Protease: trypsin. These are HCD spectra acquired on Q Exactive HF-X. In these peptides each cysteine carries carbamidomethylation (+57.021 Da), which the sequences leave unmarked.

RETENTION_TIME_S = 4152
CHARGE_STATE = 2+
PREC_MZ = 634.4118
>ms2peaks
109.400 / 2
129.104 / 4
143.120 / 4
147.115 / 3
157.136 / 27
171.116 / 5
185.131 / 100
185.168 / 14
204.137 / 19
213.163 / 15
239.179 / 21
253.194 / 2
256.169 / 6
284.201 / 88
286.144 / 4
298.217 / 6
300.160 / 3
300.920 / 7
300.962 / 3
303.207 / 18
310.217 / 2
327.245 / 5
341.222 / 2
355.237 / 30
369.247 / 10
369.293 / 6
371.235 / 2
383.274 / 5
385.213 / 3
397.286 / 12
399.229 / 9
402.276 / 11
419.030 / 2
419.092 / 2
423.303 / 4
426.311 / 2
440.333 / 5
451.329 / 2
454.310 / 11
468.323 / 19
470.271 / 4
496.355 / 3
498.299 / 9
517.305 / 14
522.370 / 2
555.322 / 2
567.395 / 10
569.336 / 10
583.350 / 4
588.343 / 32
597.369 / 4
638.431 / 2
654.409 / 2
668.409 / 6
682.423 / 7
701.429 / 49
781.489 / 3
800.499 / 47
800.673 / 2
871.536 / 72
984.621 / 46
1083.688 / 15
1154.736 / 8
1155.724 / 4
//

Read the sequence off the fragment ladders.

Neutral precursor mass: 1266.809 Da, from m/z 634.4118 at charge 2+.

Reading from the C-terminal end, the y series starts at water plus a proton (19.018):
y1 147.115: +128.097 = K
y2 204.137: +57.022 = G
y3 303.207: +99.070 = V
y4 402.276: +99.069 = V
y5 517.305: +115.029 = D
y6 588.343: +71.038 = A
y7 701.429: +113.086 = L/I
y8 800.499: +99.070 = V
y9 871.536: +71.037 = A
y10 984.621: +113.085 = L/I
y11 1083.688: +99.067 = V
y12 1154.736: +71.048 = A
Last y -> MH+ (whole peptide): 113.08 = L/I

b ions, from the N-terminus, starting at a proton (1.007):
b2 185.131: +184.124 = a gap consistent with A + L/I
b3 284.201: +99.070 = V
b4 397.286: +113.085 = L/I
b5 468.323: +71.037 = A
b6 567.395: +99.072 = V

The assignment is IAVLAVLADVVGK, and calculation gives its mass as 1266.791 Da. These steps cannot tell L from I.

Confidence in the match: high, 99%
Matched peaks:
129.104: y1-H2O
143.120: internal-AV-CO
147.115: y1
157.136: a2
171.116: internal-AV
185.131: b2
185.168: internal-VL-CO
204.137: y2
213.163: internal-VL
256.169: internal-VVG
284.201: b3
286.144: internal-ADV
300.160: internal-LAD
303.207: y3
355.237: internal-AVLA
369.293: a4
383.274: internal-VLAV
385.213: internal-ADVV
397.286: b4
399.229: internal-VLAD
402.276: y4
468.323: b5
517.305: y5
567.395: b6
588.343: y6
701.429: y7
800.499: y8
871.536: y9
984.621: y10
1083.688: y11
1154.736: y12